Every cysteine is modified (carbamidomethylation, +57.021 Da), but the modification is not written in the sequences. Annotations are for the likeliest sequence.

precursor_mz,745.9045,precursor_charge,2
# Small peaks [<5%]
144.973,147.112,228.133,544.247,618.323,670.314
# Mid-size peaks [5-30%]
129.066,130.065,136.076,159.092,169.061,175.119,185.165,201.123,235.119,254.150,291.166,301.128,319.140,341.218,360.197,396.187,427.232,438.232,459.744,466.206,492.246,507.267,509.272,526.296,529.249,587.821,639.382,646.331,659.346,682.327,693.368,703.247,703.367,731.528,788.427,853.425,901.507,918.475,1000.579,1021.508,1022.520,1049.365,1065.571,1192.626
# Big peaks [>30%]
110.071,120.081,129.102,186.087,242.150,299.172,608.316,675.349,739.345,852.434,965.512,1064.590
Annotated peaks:
147.112: y1
291.166: y3
438.232: y4
682.327: y6
739.345: y7
852.434: y8
965.512: y9
1064.590: y10
1192.626: y11
186.087: b2
299.172: b3
427.232: b4
526.296: b5
639.382: b6
129.102: y1-H2O
618.323: y6-CH4SO
675.349: y7-CH4SO
788.427: y8-CH4SO
1000.579: y10-CH4SO
587.821: y11-H2O++
169.061: b2-NH3
509.272: b5-NH3
228.133: internal QV
242.150: internal QI
341.218: internal IQV
120.081: F immonium
Proposed sequence: GQIQVILGPM[Oxidation]FSGK
Estimated confidence: 99%
Modified residues: oxidation on M10
Chemical formula: C67H111N17O19S
Monoisotopic mass: 1489.7963 Da
Error: -1.2 ppm
Backbone bonds with an ion: 10 of 13
Protein's organism: Mus musculus

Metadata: Species sampled: Mus musculus. The sample: material: macrophages; treatment: interleukin-4; extract: K-ε-GG ubiquitin remnant peptide enrichment. The proteins were cleaved with trypsin. The measurements used Q Exactive as the mass spectrometer and HCD for fragmentation.